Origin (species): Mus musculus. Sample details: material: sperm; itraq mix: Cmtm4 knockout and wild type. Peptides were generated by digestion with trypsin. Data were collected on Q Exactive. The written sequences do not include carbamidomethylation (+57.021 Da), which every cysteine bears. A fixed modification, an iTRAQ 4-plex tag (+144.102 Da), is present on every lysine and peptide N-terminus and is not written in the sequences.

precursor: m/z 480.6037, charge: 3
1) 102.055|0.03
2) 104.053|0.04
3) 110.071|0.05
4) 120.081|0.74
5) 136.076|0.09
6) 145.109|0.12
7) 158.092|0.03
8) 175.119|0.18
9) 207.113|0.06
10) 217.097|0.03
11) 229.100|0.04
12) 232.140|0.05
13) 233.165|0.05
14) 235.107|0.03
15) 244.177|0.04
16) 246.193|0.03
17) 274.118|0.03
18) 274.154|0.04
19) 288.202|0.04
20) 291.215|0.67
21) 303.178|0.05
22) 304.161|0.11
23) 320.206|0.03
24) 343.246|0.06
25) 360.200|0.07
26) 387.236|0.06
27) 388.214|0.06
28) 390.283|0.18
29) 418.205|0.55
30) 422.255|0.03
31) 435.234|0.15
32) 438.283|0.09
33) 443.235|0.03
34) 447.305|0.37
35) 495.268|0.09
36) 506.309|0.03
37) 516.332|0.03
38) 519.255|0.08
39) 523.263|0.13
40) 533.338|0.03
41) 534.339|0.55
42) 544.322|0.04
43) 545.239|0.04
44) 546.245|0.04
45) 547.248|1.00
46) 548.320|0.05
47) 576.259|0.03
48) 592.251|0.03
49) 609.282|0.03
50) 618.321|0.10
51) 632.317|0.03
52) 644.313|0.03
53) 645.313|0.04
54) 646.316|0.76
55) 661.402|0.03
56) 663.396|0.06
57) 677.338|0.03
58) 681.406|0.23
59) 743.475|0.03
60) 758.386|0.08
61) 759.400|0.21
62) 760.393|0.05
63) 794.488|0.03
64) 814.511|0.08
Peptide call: SADEVLFSGVK
Estimated confidence: 0.99
Next best: nothing close
Molecular formula: C59[13C]6H106N14[15N]2O20 | Calculated monoisotopic mass: 1438.7911 Da | Precursor error: -1.3 ppm | Taxon: Mus musculus | Order not fixed by the main ion series: none
Fragment annotation:
  102.055 immonium E
  120.081 immonium F
  145.109 whole tag
  207.113 internal-FS-CO
  217.097 internal-FS-H2O
  232.140 b1
  235.107 internal-FS
  291.215 y1
  303.178 b2
  390.283 y2
  418.205 b3
  447.305 y3
  519.255 a4
  534.339 y4
  547.248 b4
  618.321 a5
  646.316 b5
  663.396 y5-H2O
  681.406 y5
  759.400 b6
  794.488 y6